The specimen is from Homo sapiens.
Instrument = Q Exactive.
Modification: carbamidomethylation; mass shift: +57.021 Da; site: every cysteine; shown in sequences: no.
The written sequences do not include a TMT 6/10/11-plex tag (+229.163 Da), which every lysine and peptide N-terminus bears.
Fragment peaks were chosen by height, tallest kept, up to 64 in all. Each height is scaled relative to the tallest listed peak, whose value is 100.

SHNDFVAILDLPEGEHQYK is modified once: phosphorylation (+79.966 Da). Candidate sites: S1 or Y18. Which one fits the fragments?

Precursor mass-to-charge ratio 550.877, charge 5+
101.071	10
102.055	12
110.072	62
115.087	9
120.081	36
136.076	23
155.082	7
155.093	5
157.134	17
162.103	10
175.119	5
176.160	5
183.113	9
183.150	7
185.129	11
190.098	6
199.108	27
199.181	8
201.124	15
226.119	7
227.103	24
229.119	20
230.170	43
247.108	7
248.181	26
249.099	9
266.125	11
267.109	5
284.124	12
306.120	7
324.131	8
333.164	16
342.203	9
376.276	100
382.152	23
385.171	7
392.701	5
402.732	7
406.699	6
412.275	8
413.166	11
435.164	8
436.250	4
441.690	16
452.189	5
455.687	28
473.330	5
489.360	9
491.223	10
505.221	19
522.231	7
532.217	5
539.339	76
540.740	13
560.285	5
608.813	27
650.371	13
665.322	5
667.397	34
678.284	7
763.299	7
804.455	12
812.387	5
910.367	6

The modified residue is S1: S[+79.9663]HNDFVAILDLPEGEHQYK. Supporting ion data: b5++ at 455.687, y2 at 539.339 and y3 at 667.397. Fit: S1, not Y18.

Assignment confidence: 0.99
Peaks accounted for:
101.071,Imm-Q
102.055,Imm-E
110.072,Imm-H
120.081,Imm-F
136.076,Imm-Y
157.134,int. AI-CO
185.129,int. AI
199.108,int. PE-CO
201.124,int. LD-CO
227.103,int. PE
229.119,int. LD
230.170,intact tag
249.099,int. EH-H2O
266.125,int. HQ
267.109,int. EH
284.124,int. PEG
306.120,int. GEH-H2O
324.131,int. GEH
333.164,b4-H3PO4++
342.203,int. ILD
376.276,y1
382.152,b4++
402.732,y4++
406.699,b5-H3PO4++
413.166,int. PEGE
436.250,b2-H3PO4
452.189,int. GEHQ
455.687,b5++
505.221,b6++
539.339,y2
540.740,b7++
560.285,y7++
608.813,y8++
650.371,y3-NH3
665.322,b4-H3PO4
667.397,y3
678.284,int. PEGEHQ
763.299,b4
804.455,y4
812.387,b5-H3PO4
910.367,b5